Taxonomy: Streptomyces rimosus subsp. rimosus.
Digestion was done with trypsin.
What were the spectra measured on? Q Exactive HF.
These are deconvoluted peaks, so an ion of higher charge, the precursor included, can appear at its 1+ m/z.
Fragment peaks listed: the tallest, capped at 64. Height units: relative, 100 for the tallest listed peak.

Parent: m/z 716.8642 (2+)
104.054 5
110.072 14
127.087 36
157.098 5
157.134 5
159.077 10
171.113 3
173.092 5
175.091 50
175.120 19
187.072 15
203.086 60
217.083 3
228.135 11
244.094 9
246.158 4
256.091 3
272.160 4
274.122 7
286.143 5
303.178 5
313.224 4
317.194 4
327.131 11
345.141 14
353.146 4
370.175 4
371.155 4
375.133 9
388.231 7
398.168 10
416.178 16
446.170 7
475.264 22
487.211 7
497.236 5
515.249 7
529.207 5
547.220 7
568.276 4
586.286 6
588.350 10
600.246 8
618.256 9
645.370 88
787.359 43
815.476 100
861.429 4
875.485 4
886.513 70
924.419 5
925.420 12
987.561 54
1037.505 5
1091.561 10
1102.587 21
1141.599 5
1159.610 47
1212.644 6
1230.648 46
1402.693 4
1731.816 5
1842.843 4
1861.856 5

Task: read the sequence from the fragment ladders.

The 2+ precursor at m/z 716.8642 corresponds to a neutral mass of 1431.714 Da.

y series from the C-terminal end, starting value H2O + H+ (19.018):
y1 175.120: +156.102 = R
y2 246.158: +71.038 = A
y3 317.194: +71.036 = A
y4 388.231: +71.037 = A
y5 475.264: +87.033 = S
y6 588.350: +113.086 = L/I
y7 645.370: +57.020 = G
y9 815.476: +170.106 = a gap consistent with A + V, or G + L/I
y10 886.513: +71.037 = A
y11 987.561: +101.048 = T
y12 1102.587: +115.026 = D
y13 1159.610: +57.023 = G
y14 1230.648: +71.038 = A
Subtracting the last y ion from MH+: 202.07 = a gap consistent with A + M, or D + S

From a start of one proton (1.007), the b ions read from the N-terminal end:
b2 203.086: +202.079 = a gap consistent with A + M, or D + S, or T + T
b3 274.122: +71.036 = A
b5 446.170: +172.048 = a gap consistent with D + G
b6 547.220: +101.050 = T
b7 618.256: +71.036 = A

Result: (202.079 Da)AGDTA(170.106 Da)GLSAAAR, incomplete where a mass is shown. I and L are not distinguished.

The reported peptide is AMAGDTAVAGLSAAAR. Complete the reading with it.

The gap of 202.079 is AM, calculated 202.078.
The gap of 170.106 is VA, calculated 170.106.
Total: 1431.714 Da calculated, 1431.714 Da from the precursor.

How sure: confident, 99%
Fragment ions: {"y1+": 175.120, "y2+": 246.158, "y3+": 317.194, "y4+": 388.231, "y5+": 475.264, "y6+": 588.350, "y7+": 645.370, "y9+": 815.476, "y10+": 886.513, "y11+": 987.561, "y12+": 1102.587, "y13+": 1159.610, "y14+": 1230.648, "b2+": 203.086, "b3+": 274.122, "b5+": 446.170, "b6+": 547.220, "b7+": 618.256, "y13-H2O+": 1141.599, "y14-H2O+": 1212.644, "b6-H2O+": 529.207, "b7-H2O+": 600.246, "a2+": 175.091, "internal SA": 159.077, "internal AV": 171.113, "internal TA": 173.092, "internal DT": 217.083, "internal VAG": 228.135, "internal AGD": 244.094, "internal TAV": 272.160, "internal AGDT": 345.141, "internal MAGD": 375.133, "immonium M": 104.054}